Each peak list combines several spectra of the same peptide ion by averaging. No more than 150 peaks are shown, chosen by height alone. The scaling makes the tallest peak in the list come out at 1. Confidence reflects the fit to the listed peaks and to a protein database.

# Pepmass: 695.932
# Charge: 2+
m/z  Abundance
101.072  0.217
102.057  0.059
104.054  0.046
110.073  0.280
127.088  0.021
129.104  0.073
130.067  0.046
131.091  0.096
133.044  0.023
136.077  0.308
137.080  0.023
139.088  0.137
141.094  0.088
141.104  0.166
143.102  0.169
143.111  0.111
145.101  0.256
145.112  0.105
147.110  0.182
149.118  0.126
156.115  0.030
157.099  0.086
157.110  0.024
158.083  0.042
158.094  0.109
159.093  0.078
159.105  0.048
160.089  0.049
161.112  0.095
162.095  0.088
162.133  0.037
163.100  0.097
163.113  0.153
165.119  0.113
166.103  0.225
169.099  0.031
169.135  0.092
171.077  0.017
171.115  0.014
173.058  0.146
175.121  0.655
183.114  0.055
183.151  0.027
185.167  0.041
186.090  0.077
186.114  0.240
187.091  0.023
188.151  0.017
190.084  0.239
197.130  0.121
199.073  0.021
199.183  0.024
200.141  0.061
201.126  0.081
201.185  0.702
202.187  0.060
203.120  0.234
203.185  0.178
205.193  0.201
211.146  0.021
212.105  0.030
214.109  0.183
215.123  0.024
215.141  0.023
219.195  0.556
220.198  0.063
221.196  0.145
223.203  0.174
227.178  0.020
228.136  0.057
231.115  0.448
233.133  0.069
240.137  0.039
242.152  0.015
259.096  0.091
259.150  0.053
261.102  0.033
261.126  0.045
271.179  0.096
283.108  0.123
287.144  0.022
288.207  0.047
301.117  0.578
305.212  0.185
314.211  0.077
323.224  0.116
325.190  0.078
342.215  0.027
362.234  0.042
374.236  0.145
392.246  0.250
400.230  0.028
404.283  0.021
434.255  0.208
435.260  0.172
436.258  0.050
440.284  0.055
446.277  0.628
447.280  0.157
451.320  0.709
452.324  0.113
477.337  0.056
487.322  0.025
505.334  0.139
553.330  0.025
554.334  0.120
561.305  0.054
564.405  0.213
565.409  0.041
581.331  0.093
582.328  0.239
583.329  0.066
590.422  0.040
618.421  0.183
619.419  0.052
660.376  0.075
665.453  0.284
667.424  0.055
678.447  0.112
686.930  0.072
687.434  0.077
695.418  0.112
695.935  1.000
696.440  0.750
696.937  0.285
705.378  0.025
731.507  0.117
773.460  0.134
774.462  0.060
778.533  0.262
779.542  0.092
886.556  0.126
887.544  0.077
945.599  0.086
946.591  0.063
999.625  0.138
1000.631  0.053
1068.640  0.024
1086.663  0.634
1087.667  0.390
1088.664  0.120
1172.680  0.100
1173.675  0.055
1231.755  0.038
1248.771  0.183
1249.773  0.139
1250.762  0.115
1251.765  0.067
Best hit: [iTRAQ8plex]-SLLLVDSALR
Reliability: 99%
Runners-up: none
Calculated mass: 1389.8498 Da; Protein: Anthranilate synthase component 1 (trpE, P00895); Residues: 51-60; Taxon: Escherichia coli; Order taken from the database: S7-A8
Fragment ions: 695.935 parent++, 696.440 parent++ iso1, 175.121 y1, 446.277 y4, 696.937 parent++ iso2, 392.246 b1, 305.212 tag ion, 618.421 b3, 447.280 y4 iso1, 505.334 b2, 999.625 y9, 773.460 y7, 886.556 y8, 731.507 b4, 158.094 y1-NH3, 271.179 y2-NH3, 945.599 b6, 687.434 parent-NH3++, 660.376 y6, 686.930 parent-H2O++, 946.591 b6 iso1, 774.462 y7 iso1, 477.337 a2, 561.305 y5, 1000.631 y9 iso1, 619.419 b3 iso1, 288.207 y2, 590.422 a3, 342.215 y3-NH3, 487.322 b2-H2O, 157.110 y1-H2O

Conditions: The sample derives from Escherichia coli. The peptide ions were fragmented by HCD.